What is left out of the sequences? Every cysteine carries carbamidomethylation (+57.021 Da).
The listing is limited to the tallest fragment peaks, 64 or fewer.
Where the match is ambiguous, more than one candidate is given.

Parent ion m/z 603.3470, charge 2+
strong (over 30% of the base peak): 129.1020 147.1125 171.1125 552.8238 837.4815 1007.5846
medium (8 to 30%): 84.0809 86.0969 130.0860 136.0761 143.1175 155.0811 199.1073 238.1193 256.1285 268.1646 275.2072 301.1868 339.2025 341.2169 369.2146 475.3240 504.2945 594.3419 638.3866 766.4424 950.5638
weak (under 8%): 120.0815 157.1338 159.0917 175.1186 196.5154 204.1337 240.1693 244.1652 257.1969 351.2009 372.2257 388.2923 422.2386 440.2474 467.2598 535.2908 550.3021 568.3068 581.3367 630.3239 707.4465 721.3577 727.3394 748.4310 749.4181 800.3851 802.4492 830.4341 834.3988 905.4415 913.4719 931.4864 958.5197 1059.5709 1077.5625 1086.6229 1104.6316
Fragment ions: y1 +K (147.1125), y2 +K (275.2072), y3 +I (388.2923), y4 +S (475.3240), y5 +Y (638.3866), y6 +Q (766.4424), y7 +A (837.4815), y8 +L (950.5638), y9 +G (1007.5846), y9(2+) (504.2945), y10 +P (1104.6316), y10(2+) (552.8238), b2 +TP (199.1073), b3 +G (256.1285), b4 +L (369.2146), b5 +A (440.2474), b6 +Q (568.3068), b9 +YSI (931.4864), b10 +K (1059.5709), y1-H2O (129.1020), y1-NH3 (130.0860), y2-H2O (257.1969), y6-H2O (748.4310), y6-NH3 (749.4181), y10-H2O (1086.6229), b3-H2O (238.1193), b4-H2O (351.2009), b5-H2O (422.2386), b6-H2O (550.3021), b8-H2O (800.3851), b9-H2O (913.4719), a2 (171.1125), a4 (341.2169), p-H2O(2+) (594.3419), internal PG (155.0811), internal PGL (268.1646), internal PGLA (339.2025), internal PGLAQ (467.2598), internal PGLAQY (630.3239), immonium K-NH3 (84.0809), immonium L/I (86.0969), immonium Y (136.0761)
Sequence: TPGLAQYSIKK
Match probability: 0.99
Molecular formula: C55H92N14O16; Calculated monoisotopic mass: 1204.6816 Da; Intensity explained: 88%; From protein: T-complex protein 1 subunit theta (SMACR_01988, A0A8S8ZQT0); Protein's organism: Sordaria macrospora; Precursor neutral mass: 1204.679 Da; Order taken from the database: none

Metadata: This sample is of Sordaria macrospora origin. The sample: strain: R19027 (wild type); genotype: wild type; genome: PRJNA391581; material: mycelium; time: 7 days; medium: BMM liquid medium; method: trypsin digestion, pH 8. The sample was digested using trypsin.